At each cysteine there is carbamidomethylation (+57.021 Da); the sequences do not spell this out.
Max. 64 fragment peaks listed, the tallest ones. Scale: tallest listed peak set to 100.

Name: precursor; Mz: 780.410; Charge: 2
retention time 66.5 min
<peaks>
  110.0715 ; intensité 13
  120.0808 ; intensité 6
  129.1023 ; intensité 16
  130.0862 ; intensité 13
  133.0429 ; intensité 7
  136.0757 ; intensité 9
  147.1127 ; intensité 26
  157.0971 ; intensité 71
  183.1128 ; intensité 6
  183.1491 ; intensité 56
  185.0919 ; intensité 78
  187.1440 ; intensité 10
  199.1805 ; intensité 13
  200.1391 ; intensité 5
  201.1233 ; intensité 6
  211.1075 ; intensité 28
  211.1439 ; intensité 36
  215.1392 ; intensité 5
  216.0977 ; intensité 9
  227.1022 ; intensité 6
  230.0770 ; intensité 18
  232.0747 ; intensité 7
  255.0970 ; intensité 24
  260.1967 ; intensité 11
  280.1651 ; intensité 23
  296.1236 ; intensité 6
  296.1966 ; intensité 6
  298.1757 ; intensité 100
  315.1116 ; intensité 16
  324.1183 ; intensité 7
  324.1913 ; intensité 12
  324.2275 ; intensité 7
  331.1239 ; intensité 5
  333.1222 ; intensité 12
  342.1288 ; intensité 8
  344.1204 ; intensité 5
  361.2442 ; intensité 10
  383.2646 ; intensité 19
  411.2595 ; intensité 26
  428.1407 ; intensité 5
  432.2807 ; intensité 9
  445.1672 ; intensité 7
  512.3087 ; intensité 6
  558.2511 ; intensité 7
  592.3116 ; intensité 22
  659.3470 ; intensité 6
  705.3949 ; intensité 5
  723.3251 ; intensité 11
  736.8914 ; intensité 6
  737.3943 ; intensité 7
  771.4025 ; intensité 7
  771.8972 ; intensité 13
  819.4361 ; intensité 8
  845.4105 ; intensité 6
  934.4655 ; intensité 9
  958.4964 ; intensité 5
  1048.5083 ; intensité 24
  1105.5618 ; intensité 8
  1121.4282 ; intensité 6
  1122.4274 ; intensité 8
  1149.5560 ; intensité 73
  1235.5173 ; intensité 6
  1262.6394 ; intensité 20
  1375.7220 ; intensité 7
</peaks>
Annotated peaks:
| m/z | ion |
|---|---|
| 147.1127 | y1 |
| 260.1967 | y2 |
| 361.2442 | y3 |
| 432.2807 | y4 |
| 592.3116 | y5 |
| 705.3949 | y6 |
| 819.4361 | y7 |
| 934.4655 | y8 |
| 1048.5083 | y9 |
| 1149.5560 | y10 |
| 1262.6394 | y11 |
| 1375.7220 | y12 |
| 736.8914 | y13^2 |
| 185.0919 | b2 |
| 298.1757 | b3 |
| 411.2595 | b4 |
| 512.3087 | b5 |
| 129.1023 | y1-H2O |
| 130.0862 | y1-NH3 |
| 280.1651 | b3-H2O |
| 157.0971 | a2 |
| 383.2646 | a4 |
| 771.4025 | p-H2O^2 |
| 771.8972 | p-NH3^2 |
| 183.1491 | internal PL-CO |
| 187.1440 | internal IT-CO |
| 211.1439 | internal PL |
| 215.1392 | internal IT |
| 216.0977 | internal TN |
| 230.0770 | internal ND |
| 232.0747 | internal CA |
| 315.1116 | internal CAT-H2O |
| 324.2275 | internal PLI |
| 331.1239 | internal TND |
| 333.1222 | internal CAT |
| 344.1204 | internal NDN |
| 445.1672 | internal TNDN |
| 133.0429 | immonium C(cam) |
| 737.3943 | y13^2 13C |
Putative IDs:
- SPLITNDNICATIK, very high
Modified residues: only the fixed ones | Formula: C66H114N18O23S | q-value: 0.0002 | From protein: Fibronectin type III domain containing protein (Bm4801, A0A4E9F3V9) | Location: 3298-3311 | Species: Brugia malayi | Order not fixed by the main ion series: none

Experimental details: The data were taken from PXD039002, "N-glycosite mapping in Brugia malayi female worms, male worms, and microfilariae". Derived from Brugia malayi. Recorded for this sample: material: microfilariae; time: microfilariae; treatment: PNGase F deglycosylation in 18O water; extract: total tryptic peptides (no enrichment). Proteolysis was carried out with trypsin. Which instrument and fragmentation? Q Exactive and HCD.